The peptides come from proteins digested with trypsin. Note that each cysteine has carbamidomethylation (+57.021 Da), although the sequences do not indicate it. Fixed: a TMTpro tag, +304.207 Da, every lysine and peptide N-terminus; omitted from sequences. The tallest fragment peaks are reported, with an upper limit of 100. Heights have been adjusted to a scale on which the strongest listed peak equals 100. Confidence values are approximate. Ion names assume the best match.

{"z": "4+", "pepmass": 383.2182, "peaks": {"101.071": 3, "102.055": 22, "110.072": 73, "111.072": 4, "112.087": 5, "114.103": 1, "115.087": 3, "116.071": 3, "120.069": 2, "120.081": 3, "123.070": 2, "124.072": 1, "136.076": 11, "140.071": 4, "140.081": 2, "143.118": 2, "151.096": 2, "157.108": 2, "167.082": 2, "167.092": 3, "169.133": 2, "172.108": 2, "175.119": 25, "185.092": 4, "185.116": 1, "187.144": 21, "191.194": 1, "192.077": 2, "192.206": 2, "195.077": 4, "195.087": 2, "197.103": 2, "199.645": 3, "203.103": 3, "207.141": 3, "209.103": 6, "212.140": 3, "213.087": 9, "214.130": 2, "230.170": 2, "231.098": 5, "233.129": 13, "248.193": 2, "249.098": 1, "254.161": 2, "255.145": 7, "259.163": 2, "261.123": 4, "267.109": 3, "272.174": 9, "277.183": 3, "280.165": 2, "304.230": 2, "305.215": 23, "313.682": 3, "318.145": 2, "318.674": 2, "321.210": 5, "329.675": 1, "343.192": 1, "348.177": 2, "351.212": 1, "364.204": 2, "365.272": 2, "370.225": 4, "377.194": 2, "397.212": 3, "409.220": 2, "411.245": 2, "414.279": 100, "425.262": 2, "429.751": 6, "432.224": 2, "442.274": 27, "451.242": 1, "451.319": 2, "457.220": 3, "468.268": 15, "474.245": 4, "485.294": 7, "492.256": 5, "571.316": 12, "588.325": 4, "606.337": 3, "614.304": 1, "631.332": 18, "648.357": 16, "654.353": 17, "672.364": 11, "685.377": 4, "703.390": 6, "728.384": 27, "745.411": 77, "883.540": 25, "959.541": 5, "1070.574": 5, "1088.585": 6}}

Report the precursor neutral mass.
A neutral mass of 1528.844 Da follows from (m/z − 1.00728) × 4.

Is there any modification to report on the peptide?
Nope.

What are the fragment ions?
175.119 → y1 +R
272.174 → y2 +P
485.294 → y4 +GR
648.357 → y5 +Y
745.411 → y6 +P
429.751 → y7^2+ +L
959.541 → y8 +T
1088.585 → y9 +E
442.274 → b1 +H
571.316 → b2 +E
672.364 → b3 +T
157.108 → y1-H2O
254.161 → y2-H2O
255.145 → y2-NH3
411.245 → y3-NH3
468.268 → y4-NH3
631.332 → y5-NH3
728.384 → y6-NH3
1070.574 → y9-H2O
654.353 → b3-H2O
414.279 → a1
203.103 → int(ET-CO)
213.087 → int(ET-H2O)
214.130 → int(GR)
231.098 → int(ET)
233.129 → int(PY-CO)
261.123 → int(PY)
318.145 → int(PYG)
377.194 → int(YGR)
474.245 → int(PYGR)
102.055 → immonium E
110.072 → immonium H
112.087 → immonium R-NH3
136.076 → immonium Y
305.215 → tag ion

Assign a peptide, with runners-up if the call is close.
{"HETLPYGRPR": 0.99}

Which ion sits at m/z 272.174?
m/z 272.174: y2, the last 2 residues (PR), charge 1+.